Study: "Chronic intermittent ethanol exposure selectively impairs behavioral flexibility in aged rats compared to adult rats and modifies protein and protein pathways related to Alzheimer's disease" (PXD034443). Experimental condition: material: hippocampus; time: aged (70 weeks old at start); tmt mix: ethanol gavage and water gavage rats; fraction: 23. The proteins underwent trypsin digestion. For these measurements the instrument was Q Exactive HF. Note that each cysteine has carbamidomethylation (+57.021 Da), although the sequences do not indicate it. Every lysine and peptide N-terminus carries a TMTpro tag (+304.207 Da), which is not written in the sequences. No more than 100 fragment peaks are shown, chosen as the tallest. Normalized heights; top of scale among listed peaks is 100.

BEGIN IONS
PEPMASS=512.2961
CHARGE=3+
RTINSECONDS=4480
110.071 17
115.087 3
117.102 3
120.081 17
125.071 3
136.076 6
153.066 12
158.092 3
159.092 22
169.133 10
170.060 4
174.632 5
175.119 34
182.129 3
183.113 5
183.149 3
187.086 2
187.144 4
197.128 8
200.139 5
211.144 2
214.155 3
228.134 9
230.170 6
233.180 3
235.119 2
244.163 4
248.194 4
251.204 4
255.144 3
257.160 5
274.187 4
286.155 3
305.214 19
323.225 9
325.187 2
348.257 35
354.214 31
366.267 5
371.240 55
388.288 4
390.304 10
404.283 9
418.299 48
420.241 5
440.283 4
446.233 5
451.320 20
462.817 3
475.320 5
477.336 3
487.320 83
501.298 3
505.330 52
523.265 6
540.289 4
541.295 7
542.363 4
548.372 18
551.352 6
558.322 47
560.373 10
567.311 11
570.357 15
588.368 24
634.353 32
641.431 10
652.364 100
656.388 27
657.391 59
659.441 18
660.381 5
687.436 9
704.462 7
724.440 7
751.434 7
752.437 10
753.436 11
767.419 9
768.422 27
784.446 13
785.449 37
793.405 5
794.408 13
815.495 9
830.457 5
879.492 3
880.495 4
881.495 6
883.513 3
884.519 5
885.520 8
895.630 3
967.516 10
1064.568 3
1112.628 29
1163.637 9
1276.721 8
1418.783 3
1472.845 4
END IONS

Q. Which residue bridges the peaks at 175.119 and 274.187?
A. The gap comes to 99.068. The residue that fits is valine (V), residue mass 99.068.

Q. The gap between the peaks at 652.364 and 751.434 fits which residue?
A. Here the gap is 99.070, a match for valine (V) with its residue mass of 99.068.

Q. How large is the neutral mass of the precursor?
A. 1533.866 Da, found by subtracting 1.00728 from the m/z and multiplying the difference by 3.

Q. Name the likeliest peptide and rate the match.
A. LSM(+15.99)VQVWPVR, firm, 99%

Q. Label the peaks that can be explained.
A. 158.092: y1-NH3; 159.092: immonium W; 169.133: internal PV-CO; 175.119: y1; 197.128: internal PV; 200.139: internal VQ-CO; 228.134: internal VQ; 257.160: y2-NH3; 274.187: y2; 286.155: internal VW; 305.214: intact tag; 354.214: y3-NH3; 371.240: y3; 390.304: a1; 418.299: b1; 477.336: a2; 487.320: b2-H2O; 505.330: b2; 540.289: y4-NH3; 588.368: b3-CH4SO; 634.353: b3-H2O; 652.364: b3; 656.388: y5; 687.436: b4-CH4SO; 751.434: b4; 767.419: y6-NH3; 784.446: y6; 815.495: b5-CH4SO; 879.492: b5; 880.495: b5 13C; 883.513: y7

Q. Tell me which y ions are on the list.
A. y1, y2, y3, y5, y6 and y7.